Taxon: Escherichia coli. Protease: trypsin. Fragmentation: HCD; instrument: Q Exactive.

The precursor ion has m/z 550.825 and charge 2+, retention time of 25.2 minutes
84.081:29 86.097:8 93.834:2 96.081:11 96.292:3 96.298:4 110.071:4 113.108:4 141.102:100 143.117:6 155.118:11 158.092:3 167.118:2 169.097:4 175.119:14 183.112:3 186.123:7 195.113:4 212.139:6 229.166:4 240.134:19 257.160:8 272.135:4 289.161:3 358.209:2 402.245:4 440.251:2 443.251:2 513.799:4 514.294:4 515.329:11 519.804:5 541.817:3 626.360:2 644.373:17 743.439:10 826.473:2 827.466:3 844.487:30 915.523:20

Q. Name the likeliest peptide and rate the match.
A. {"(+57.02)-KATVELLNR": "90%"}

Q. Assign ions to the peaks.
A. 84.081: Imm-K-17; 86.097: Imm-L/I; 158.092: y1-17; 175.119: y1; 186.123: b1; 229.166: a2; 240.134: b2-17; 257.160: b2; 272.135: y2-17; 289.161: y2; 358.209: b3; 402.245: y3; 440.251: b4-17; 443.251: internal TVEL; 515.329: y4; 541.817: precursor-18^2+; 626.360: y5-18; 644.373: y5; 743.439: y6; 826.473: y7-18; 827.466: y7-17; 844.487: y7; 915.523: y8

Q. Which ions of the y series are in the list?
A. y1, y2, y3, y4, y5, y6, y7 and y8.

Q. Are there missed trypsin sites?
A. Missed after K1; count 1.

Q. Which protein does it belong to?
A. DNA protection during starvation protein (dps, P0ABT3), residues 27 to 35.

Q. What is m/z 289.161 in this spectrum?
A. m/z 289.161: y2, the last 2 residues (NR), charge 1+.